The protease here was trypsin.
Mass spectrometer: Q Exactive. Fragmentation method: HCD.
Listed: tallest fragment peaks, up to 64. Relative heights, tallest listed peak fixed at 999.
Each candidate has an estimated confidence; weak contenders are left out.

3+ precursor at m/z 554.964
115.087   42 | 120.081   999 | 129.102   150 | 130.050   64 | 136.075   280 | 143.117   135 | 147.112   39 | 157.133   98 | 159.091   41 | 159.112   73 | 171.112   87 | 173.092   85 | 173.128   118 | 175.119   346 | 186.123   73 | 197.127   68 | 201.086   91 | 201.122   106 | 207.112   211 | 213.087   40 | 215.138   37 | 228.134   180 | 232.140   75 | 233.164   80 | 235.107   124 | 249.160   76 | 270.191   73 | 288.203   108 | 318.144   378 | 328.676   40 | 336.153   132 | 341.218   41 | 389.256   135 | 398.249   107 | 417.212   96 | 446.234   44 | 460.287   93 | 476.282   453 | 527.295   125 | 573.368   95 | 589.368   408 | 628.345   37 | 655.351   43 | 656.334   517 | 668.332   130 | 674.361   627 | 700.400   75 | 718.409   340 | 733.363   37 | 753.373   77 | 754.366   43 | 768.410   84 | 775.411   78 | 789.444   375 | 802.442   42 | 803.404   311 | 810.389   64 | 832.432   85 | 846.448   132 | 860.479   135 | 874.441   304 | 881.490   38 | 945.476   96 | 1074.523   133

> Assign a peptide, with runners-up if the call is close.
1) RLQEEFAAELSTLR (99%)

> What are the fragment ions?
{"120.08": "imm(F)", "173.09": "int AE-28", "173.13": "int LS-28", "175.12": "y1", "186.12": "y3-18^2", "197.13": "int TL-18", "201.09": "int AE", "201.12": "int LS", "215.14": "int TL", "270.19": "b2", "288.20": "y2", "328.68": "b5^2", "389.26": "y3", "398.25": "b3", "476.28": "y4", "527.30": "b4", "589.37": "y5", "628.35": "a5", "656.33": "b5", "700.40": "y6-18", "718.41": "y6", "775.41": "a6", "789.44": "y7", "803.40": "b6", "846.45": "a7", "860.48": "y8", "874.44": "b7", "945.48": "b8", "1074.52": "b9"}